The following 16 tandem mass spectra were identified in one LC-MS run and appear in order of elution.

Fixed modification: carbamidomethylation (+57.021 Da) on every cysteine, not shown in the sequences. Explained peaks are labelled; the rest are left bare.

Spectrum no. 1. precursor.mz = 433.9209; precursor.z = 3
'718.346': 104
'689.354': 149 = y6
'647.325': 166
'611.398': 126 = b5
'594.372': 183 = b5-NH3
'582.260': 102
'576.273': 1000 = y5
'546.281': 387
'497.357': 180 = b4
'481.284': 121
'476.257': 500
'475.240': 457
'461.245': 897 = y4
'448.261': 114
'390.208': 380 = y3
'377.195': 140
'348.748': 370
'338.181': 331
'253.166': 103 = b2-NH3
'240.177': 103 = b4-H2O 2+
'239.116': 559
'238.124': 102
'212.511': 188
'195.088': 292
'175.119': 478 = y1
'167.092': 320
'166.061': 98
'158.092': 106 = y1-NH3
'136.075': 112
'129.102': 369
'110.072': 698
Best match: IRKVNLDANTR (confidence 99%)

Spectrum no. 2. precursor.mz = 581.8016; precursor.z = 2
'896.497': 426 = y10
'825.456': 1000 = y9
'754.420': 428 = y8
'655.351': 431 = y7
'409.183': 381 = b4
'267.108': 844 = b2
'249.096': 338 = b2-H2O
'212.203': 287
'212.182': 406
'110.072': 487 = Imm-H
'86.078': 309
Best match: [Acetyl]-SHAAVGAPGTPR (confidence 90%)

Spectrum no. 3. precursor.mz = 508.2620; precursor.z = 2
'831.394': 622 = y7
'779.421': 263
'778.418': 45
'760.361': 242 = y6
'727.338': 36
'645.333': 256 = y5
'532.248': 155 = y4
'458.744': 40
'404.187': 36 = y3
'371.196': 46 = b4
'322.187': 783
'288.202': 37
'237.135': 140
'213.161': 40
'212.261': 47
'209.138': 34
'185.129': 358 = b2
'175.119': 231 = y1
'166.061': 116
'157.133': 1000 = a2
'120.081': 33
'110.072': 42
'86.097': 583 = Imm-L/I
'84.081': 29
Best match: AIADIQNDR (confidence 99%)

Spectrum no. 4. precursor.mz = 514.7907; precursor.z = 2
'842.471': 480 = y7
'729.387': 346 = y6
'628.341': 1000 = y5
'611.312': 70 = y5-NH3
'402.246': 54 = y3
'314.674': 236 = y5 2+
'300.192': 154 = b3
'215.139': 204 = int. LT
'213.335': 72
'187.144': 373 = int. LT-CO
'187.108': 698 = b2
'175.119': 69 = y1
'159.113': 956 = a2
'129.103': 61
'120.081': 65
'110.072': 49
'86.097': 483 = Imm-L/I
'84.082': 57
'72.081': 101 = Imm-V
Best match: SVLTPEQVR (confidence 99%)

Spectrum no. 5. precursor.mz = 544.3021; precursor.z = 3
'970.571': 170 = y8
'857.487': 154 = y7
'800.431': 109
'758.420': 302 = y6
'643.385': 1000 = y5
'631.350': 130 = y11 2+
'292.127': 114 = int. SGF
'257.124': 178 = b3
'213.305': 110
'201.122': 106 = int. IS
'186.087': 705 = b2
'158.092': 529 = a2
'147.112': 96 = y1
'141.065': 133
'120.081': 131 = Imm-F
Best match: NAAISGFIVDPDRKK (confidence 99%)

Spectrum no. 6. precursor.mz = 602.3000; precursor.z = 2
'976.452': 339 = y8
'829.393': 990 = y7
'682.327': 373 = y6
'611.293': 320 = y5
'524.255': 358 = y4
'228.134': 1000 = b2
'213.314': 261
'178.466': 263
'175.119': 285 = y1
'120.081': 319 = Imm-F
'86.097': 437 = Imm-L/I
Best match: LNFFASPHDR (confidence 99%)

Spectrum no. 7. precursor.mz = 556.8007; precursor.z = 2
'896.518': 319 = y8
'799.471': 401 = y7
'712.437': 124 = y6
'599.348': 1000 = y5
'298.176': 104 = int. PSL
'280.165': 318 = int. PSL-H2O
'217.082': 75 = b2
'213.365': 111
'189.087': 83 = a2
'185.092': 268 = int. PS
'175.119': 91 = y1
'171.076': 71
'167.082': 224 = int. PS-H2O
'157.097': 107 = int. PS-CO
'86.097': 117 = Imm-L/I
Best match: TDPSLPEVVR (confidence 99%)

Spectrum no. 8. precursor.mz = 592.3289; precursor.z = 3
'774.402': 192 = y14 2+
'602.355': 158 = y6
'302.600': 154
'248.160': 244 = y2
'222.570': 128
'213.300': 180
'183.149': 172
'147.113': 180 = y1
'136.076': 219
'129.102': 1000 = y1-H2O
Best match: KVFGDRIDEIPVSATK (confidence 90%)

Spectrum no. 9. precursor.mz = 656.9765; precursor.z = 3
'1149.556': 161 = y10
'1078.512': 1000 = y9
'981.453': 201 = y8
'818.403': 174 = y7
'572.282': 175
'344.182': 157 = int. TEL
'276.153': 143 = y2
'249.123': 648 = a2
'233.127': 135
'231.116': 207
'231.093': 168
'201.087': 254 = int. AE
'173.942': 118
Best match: EFAETELAPYAAERDEK (confidence 90%)

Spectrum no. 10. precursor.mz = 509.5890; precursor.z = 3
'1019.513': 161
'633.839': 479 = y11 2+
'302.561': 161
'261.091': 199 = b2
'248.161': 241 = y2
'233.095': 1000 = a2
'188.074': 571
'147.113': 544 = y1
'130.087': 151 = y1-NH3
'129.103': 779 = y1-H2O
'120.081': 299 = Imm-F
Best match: MEFSERLDSLATK (confidence 90%)

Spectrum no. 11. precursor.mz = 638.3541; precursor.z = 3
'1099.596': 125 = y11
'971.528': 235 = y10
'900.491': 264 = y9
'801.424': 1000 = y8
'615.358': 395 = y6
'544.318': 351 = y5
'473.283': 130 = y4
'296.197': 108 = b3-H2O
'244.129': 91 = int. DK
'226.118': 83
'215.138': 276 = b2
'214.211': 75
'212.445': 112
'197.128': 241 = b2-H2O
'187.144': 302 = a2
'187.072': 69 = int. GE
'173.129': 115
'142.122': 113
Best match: LTVSGIDKQAVGEAAANIR (confidence 90%)

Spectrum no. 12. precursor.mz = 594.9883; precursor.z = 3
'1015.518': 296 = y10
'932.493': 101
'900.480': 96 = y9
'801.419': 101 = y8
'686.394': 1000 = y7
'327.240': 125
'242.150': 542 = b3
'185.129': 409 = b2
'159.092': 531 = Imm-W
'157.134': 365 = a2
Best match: IAGLWAGVDVDPAKGTGR (confidence 90%)

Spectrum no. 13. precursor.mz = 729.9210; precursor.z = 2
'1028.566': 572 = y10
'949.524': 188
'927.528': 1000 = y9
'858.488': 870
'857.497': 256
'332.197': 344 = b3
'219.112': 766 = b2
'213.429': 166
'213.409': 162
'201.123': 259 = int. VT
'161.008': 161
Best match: AFLVTPSPVTLTGR (confidence 90%)

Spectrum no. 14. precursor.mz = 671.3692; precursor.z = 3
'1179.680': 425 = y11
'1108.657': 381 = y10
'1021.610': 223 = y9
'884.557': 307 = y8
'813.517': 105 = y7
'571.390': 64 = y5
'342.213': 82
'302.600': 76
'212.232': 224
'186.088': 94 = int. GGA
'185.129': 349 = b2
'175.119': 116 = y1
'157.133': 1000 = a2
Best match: ALGGASGGYVASHAEIVALLR (confidence 90%)

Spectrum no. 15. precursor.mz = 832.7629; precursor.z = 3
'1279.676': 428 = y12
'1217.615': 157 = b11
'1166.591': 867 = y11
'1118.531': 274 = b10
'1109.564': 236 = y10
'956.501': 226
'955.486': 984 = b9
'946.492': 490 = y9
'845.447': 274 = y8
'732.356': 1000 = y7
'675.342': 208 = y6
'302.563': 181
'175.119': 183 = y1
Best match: NVKAENALDYVLGYTIGNDVTAR (confidence 90%)

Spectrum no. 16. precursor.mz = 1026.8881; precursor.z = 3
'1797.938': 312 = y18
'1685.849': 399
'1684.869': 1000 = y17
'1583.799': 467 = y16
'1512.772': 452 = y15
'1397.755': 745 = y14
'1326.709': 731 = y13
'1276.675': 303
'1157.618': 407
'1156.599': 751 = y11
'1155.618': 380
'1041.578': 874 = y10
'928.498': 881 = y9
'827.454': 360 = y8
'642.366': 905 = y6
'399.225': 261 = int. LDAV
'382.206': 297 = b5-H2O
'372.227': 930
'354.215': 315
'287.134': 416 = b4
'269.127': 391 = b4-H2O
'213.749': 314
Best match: AGTGIQELLDAVLLTADAGLDLTANPNKGAR (confidence 90%)

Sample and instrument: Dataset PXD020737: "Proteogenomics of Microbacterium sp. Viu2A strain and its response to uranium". Sample: Microbacterium sp. The enzyme used for digestion was trypsin. These spectra were measured on Q Exactive HF.